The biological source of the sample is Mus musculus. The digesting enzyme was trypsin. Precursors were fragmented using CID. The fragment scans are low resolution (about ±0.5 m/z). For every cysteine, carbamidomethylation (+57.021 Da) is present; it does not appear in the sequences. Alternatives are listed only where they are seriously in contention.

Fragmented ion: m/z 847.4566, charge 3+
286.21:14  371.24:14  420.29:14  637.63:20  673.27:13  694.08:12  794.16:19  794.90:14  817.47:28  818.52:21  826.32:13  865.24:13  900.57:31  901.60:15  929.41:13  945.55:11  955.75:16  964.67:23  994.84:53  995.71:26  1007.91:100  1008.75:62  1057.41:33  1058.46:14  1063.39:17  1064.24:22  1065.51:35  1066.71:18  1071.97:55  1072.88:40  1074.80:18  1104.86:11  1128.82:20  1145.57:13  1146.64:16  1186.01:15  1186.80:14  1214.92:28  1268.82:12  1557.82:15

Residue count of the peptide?
Length: 25 residues.

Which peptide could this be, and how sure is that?
IGDLQSQIVSLLKAEQGSGPVSGEK - 99%

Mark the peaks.
- 286.21: b3
- 371.24: a4
- 420.29: y4
- 637.63: y13²⁺
- 673.27: y7
- 694.08: y14²⁺
- 794.16: y16²⁺
- 817.47: y9
- 945.55: y10
- 1007.91: y20²⁺
- 1057.41: y11-NH3
- 1058.46: y11-NH3 isotope
- 1071.97: y21²⁺
- 1104.86: b22²⁺
- 1145.57: y12
- 1186.01: y23²⁺